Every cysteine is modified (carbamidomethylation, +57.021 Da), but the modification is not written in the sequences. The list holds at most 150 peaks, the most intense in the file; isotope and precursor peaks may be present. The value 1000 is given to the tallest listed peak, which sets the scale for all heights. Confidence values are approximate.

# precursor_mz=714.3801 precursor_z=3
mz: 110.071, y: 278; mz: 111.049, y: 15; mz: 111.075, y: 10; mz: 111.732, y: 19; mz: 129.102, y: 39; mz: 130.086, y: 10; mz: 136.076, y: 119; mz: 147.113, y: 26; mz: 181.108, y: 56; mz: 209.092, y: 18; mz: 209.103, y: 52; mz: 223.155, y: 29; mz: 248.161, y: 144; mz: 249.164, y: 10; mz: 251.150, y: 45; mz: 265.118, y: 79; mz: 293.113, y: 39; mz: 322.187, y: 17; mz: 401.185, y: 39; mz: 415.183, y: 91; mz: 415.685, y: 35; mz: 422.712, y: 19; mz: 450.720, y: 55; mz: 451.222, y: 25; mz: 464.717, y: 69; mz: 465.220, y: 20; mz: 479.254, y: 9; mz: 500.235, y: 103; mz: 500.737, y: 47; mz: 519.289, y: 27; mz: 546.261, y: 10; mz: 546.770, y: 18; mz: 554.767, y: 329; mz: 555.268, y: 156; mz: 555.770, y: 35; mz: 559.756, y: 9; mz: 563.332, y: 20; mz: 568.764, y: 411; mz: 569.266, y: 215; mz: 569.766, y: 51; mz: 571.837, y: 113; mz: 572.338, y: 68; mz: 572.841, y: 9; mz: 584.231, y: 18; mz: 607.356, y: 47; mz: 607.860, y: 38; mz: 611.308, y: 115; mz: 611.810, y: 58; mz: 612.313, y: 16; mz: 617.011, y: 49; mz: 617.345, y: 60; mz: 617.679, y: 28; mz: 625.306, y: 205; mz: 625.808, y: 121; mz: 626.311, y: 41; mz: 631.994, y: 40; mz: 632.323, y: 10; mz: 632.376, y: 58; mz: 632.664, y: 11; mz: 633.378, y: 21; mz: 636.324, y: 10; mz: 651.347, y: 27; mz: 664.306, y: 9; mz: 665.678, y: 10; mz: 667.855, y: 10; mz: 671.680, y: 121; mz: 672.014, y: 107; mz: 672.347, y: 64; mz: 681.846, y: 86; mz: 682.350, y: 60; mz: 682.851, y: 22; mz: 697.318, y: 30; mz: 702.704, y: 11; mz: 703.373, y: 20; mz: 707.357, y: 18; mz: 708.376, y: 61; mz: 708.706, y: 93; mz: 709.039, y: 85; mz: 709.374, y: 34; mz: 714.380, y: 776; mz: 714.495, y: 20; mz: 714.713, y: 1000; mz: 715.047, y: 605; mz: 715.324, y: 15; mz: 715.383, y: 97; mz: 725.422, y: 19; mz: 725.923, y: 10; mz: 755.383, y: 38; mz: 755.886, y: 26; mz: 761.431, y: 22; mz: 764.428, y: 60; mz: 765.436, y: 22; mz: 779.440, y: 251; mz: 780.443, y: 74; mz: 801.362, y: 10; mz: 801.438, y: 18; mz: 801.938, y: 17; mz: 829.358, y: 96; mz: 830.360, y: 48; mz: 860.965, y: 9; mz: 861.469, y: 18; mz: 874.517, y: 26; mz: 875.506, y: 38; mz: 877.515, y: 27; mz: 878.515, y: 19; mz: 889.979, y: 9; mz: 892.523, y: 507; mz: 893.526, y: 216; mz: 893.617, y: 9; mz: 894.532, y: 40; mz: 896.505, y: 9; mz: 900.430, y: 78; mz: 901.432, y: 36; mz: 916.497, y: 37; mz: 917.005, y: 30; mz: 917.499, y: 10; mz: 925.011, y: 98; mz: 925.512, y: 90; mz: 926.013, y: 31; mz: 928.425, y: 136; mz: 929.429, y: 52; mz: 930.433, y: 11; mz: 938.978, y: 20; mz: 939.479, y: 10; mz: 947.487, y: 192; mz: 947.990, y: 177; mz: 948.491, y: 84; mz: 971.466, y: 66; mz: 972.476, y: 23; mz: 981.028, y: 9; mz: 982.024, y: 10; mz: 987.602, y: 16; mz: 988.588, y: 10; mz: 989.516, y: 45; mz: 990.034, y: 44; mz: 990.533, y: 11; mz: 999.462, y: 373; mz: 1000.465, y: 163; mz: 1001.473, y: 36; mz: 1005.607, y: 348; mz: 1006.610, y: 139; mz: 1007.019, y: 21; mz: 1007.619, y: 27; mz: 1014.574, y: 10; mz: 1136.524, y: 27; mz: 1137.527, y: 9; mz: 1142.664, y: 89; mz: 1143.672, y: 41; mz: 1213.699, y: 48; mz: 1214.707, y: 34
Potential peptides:
1) YEGGREHVAHLLFLRDTK [99%]
PTMs: none; Error: +0.3 ppm; Matched intensity: 84%; Protein match: Alpha-1-acid glycoprotein 2 (ORM2, P19652); Protein positions: 109-126; Organism: Homo sapiens; Stretches of unproven order: Y1-E2, G4-E6
Peak identities: prec^3 iso1 at 714.71, prec^3 at 714.38, prec^3 iso2 at 715.05, y7 at 892.52, b10^2 at 568.76, b9 at 999.46, y8 at 1005.61, Imm-H at 110.07, y6 at 779.44, y7 iso1 at 893.53, b10^2 iso1 at 569.27, b11^2 at 625.31, b16^2 at 947.49, b16^2 iso1 at 947.99, b9 iso1 at 1000.47, y2 at 248.16, y8 iso1 at 1006.61, b8 at 928.43, b11^2 iso1 at 625.81, Imm-Y at 136.08, y9^2 at 571.84, b9^2 at 500.24, y16^2 at 925.01, prec^3 iso3 at 715.38, b7 at 829.36, prec-17^3 at 708.71, b7^2 at 415.18, y16^2 iso1 at 925.51, y9 at 1142.66, b12^2 at 681.85, prec-17^3 iso1 at 709.04, b16^2 iso2 at 948.49, a2 at 265.12, a8 at 900.43, y6 iso1 at 780.44, b8^2 at 464.72, y9^2 iso1 at 572.34, a9 at 971.47, prec-18^3 at 708.38, b12^2 iso1 at 682.35, y16^3 iso1 at 617.35, y5 at 632.38, int AH-28 at 181.11, int AH at 209.10, b8 iso1 at 929.43, b10^2 iso2 at 569.77, y16^3 at 617.01, y10 at 1213.70, b7 iso1 at 830.36, y10^2 at 607.36, b9^2 iso1 at 500.74, int HL at 251.15, y9 iso1 at 1143.67, b11^2 iso2 at 626.31, y7 iso2 at 894.53, y1-18 at 129.10, b2 at 293.11, y10^2 iso1 at 607.86, b13^2 at 755.38, y7-17 at 875.51, y16-17^2 at 916.50, a8 iso1 at 901.43, b9 iso2 at 1001.47, b7^2 iso1 at 415.69, prec-17^3 iso2 at 709.37, y10 iso1 at 1214.71, y16^2 iso2 at 926.01, y16-17^2 iso1 at 917.01, int HL-28 at 223.16, y16^3 iso2 at 617.68, y8 iso2 at 1007.62, b10 at 1136.52, y4 at 519.29, y1 at 147.11, y7-18 at 874.52, b13^2 iso1 at 755.89, a9 iso1 at 972.48, b12^2 iso2 at 682.85, y6-18 at 761.43, y5 iso1 at 633.38, b16-17^2 at 938.98, b8^2 iso1 at 465.22, y12^2 at 725.42, int AHL at 322.19, y8-18 at 987.60, b8 iso2 at 930.43, y8-17 at 988.59, y2 iso1 at 249.16, a7 at 801.36, y16-17^2 iso2 at 917.50, b16-17^2 iso1 at 939.48, y1-17 at 130.09, y12^2 iso1 at 725.92, Imm-H iso1 at 111.08, b10-18^2 at 559.76, b15^2 at 889.98, b10 iso1 at 1137.53, y9^2 iso2 at 572.84, y15^2 at 896.51, y17-17^2 at 981.03

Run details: This one is from Homo sapiens. Proteins were digested with trypsin. Data were collected with HCD fragmentation on Q Exactive.